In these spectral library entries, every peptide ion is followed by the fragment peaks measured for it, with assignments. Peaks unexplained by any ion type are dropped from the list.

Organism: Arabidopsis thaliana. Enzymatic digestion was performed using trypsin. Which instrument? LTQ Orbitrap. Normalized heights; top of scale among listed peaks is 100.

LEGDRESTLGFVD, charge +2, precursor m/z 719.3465
'120.080' '62.16' <F immonium>,
'177.102' '11.22' <int(GF-CO)>,
'205.096' '7.23' <int(GF)>,
'215.139' '12.23' <a2>,
'219.149' '15.76' <int(FV-CO)>,
'233.113' '46.44' <y2>,
'243.133' '13.70' <b2>,
'247.144' '7.19' <int(FV)>,
'304.165' '10.06' <int(GFV)>,
'501.253' '5.73' <b9 2+>,
'520.755' '9.39' <b10-H2O 2+>,
'529.759' '8.23' <b10 2+>,
'530.263' '8.43' <b10 2+ M+1>,
'571.286' '5.35' <b5>,
'594.292' '8.33' <b11-H2O 2+>,
'870.392' '8.32' <b8-H2O>,
'888.405' '18.69' <b8>,
'973.490' '13.75' <a9>,
'1001.490' '27.03' <b9>,
'1058.509' '100.00' <b10>,
'1177.582' '39.43' <a11>,
'1195.562' '13.44' <y11>,
'1205.575' '83.15' <b11>
Reliability: 0.99

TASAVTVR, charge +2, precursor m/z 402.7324
'131.081' '5.21' <int(AS-CO)>,
'145.096' '63.28' <a2>,
'159.076' '3.48' <int(AS)>,
'173.091' '16.33' <b2>,
'173.128' '4.99' <int(VT-CO)>,
'175.118' '17.47' <y1>,
'201.122' '3.02' <int(VT)>,
'242.113' '6.62' <b3-H2O>,
'257.160' '2.92' <y2-NH3>,
'260.123' '3.48' <b3>,
'274.186' '6.34' <y2>,
'313.150' '4.00' <b4-H2O>,
'343.205' '2.37' <y7-H2O 2+>,
'358.208' '6.19' <y3-NH3>,
'359.194' '3.84' <int(SAVT)>,
'375.235' '20.25' <y3>,
'393.726' '6.37' <precursor-H2O 2+>,
'474.303' '28.00' <y4>,
'545.341' '20.68' <y5>,
'614.364' '2.34' <y6-H2O>,
'615.345' '2.29' <y6-NH3>,
'632.372' '100.00' <y6>,
'685.399' '2.59' <y7-H2O>,
'703.409' '11.08' <y7>
Reliability: 0.99